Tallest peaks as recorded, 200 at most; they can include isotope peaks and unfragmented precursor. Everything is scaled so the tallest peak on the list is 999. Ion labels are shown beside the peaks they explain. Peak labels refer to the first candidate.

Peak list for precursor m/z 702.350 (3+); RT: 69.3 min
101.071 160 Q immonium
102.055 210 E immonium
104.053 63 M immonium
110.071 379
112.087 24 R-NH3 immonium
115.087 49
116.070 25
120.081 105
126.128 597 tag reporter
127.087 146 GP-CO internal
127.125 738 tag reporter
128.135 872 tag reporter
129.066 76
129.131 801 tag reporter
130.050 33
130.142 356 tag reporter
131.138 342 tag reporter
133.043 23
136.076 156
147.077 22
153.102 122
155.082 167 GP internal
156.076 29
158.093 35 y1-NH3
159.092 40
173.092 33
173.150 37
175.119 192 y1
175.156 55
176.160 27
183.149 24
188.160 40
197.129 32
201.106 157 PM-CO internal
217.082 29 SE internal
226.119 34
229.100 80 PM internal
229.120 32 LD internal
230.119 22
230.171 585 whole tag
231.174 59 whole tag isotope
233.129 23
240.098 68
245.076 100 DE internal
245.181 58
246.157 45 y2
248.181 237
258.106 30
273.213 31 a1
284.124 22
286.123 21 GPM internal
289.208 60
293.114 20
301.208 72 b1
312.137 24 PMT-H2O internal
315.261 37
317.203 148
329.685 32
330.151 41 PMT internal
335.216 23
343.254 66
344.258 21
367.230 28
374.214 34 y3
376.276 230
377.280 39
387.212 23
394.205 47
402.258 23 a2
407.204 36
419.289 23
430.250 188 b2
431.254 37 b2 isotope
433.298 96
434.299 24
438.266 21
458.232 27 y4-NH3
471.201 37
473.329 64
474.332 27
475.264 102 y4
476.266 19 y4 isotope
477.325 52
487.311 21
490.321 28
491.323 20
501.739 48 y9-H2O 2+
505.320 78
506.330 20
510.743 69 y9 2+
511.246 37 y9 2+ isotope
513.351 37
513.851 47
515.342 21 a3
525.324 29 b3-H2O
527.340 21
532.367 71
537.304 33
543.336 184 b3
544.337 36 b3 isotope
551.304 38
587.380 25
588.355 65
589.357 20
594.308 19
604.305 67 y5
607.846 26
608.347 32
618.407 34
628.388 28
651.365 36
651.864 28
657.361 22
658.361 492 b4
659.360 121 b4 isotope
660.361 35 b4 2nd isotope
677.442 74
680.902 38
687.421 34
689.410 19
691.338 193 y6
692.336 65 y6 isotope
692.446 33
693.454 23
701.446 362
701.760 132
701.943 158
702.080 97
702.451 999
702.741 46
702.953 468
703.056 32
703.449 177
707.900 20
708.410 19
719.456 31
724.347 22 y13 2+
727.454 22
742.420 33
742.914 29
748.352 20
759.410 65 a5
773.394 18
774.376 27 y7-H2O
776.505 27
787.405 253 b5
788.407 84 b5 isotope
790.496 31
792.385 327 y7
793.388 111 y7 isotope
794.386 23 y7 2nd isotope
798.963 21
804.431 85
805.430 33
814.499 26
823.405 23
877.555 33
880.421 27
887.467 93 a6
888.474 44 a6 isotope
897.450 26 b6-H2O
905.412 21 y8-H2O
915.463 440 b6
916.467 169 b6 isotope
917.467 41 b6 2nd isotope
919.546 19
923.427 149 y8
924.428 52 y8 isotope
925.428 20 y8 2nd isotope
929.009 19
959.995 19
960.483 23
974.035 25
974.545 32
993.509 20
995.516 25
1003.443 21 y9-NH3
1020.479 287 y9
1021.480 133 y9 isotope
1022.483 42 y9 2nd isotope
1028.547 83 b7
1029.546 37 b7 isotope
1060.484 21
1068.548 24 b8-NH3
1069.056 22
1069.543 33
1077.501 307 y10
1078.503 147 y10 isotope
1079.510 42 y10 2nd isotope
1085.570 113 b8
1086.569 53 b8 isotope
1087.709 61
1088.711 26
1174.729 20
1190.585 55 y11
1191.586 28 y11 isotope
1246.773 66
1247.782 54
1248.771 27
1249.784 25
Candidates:
  [TMT6plex]-AELDEQLGPMTSETQAR 0.99
Elemental formula: C84[13C]4H146N23[15N]O33S
Theoretical neutral mass: 2104.0309 Da
Cleavages seen: 16 of 16
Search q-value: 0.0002
Stretches of unproven order: none
Likely co-fragmented peptide: [TMT6plex]-SPITVSITK[TMT6plex] (2+), giving 376.28 -> y1, 477.33 -> y2, 527.34 -> b3, 628.39 -> b4, 677.44 -> y4, 727.45 -> b5, 776.51 -> y5, 877.56 -> y6

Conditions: Sample origin: Canis lupus. Recorded for this sample: material: serum. The proteins had been digested by trypsin. Instrument | Q Exactive.